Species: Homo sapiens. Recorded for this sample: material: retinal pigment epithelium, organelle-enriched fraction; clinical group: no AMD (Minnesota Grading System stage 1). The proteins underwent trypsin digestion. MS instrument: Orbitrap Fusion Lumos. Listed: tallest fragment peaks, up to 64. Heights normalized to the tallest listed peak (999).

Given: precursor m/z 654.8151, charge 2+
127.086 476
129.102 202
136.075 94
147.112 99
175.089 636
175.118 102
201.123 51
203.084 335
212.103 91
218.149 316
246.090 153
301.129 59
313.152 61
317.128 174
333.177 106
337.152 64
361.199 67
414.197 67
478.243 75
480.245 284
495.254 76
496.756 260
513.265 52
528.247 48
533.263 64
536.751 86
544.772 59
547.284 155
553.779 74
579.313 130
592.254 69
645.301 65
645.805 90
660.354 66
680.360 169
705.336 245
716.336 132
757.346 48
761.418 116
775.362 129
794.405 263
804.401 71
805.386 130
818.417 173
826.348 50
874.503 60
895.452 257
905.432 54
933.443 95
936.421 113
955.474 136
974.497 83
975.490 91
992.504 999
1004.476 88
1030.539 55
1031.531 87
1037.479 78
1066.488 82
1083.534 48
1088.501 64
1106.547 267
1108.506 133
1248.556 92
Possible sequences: {"AMNPTNTVFDAK": 0.99}
Modifications: none | Monoisotopic mass: 1307.6180 Da | Error: -1.8 ppm | Intensity explained: 57% | Observed mass: 1307.616 Da | Residues whose order the peaks leave open: A1-M2
Ions assigned:
- 129.102: y1-H2O
- 147.112: y1
- 175.089: a2
- 201.123: y2-NH3
- 203.084: b2
- 212.103: NP internal
- 218.149: y2
- 246.090: MN internal
- 313.152: NPT internal
- 317.128: b3
- 333.177: y3
- 414.197: PTNT internal
- 480.245: y4
- 496.756: y9++
- 513.265: PTNTV internal
- 544.772: y10-H2O++
- 553.779: y10++
- 579.313: y5
- 645.805: prec-H2O++
- 680.360: y6
- 794.405: y7
- 895.452: y8
- 974.497: y9-H2O
- 992.504: y9
- 1106.547: y10